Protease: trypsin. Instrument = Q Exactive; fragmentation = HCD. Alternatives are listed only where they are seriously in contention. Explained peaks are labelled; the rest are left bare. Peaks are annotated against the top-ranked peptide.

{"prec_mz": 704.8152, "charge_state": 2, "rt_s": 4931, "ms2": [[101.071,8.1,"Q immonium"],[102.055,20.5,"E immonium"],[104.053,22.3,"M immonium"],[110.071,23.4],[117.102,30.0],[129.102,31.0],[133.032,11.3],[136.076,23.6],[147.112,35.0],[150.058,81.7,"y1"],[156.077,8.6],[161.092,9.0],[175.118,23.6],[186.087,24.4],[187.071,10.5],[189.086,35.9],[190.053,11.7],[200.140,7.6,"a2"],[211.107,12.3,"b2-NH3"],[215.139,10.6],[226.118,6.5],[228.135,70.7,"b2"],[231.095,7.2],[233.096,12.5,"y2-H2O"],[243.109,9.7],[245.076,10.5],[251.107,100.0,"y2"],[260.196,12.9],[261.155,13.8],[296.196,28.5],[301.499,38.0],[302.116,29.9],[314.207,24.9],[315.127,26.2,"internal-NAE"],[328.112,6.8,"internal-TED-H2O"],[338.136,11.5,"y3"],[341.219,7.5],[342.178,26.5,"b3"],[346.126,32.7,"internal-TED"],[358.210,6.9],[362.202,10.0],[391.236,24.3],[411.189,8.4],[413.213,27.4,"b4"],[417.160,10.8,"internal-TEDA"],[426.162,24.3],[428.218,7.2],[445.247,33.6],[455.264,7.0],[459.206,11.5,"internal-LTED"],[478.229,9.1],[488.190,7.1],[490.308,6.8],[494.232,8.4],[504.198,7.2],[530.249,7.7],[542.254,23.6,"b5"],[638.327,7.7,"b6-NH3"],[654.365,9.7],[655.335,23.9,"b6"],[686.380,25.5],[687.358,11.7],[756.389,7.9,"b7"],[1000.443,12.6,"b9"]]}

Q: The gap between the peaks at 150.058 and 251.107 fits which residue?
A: The difference is 101.049, which corresponds to threonine (T), residue mass 101.048.

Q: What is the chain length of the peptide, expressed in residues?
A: Its length is 13 residues.

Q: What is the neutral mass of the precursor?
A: Evaluating 2 × (m/z − 1.00728) gives 1407.616 Da.

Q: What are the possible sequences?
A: VQNAELTEDASTM, 0.99

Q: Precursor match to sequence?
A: Expected m/z 704.8167; deviation -2.1 ppm.

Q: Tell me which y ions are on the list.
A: y1, y2 and y3.

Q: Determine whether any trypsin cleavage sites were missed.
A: Zero.